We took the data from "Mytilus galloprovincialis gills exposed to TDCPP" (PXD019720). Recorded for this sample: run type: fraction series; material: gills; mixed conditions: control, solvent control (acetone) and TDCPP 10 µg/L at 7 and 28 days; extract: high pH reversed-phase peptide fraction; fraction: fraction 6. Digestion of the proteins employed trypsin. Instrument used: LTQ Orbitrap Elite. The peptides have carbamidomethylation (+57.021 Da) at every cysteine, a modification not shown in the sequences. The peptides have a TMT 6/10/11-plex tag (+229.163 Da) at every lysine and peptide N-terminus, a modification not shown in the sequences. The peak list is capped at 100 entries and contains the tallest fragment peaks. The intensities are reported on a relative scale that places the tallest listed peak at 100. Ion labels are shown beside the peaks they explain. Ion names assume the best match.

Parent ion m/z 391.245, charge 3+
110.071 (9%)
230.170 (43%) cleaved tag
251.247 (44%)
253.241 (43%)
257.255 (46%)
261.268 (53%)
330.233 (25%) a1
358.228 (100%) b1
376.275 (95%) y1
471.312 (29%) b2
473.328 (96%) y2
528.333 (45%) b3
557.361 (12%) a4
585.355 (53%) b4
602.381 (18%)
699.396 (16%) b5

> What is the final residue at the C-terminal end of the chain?
Lysine (K).

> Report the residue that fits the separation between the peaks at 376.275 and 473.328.
The spacing comes out at 97.053. That corresponds to proline (P), residue mass 97.053.

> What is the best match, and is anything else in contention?
QLGGNPK
Match confidence: 0.99
Could also be: none

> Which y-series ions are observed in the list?
y1 and y2.

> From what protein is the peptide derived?
Dyp-type peroxidase C-terminal domain-containing protein (MGAL_10B038734, A0A8B6GYJ9), residues 149 to 155.

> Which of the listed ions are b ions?
b1, b2, b3, b4 and b5.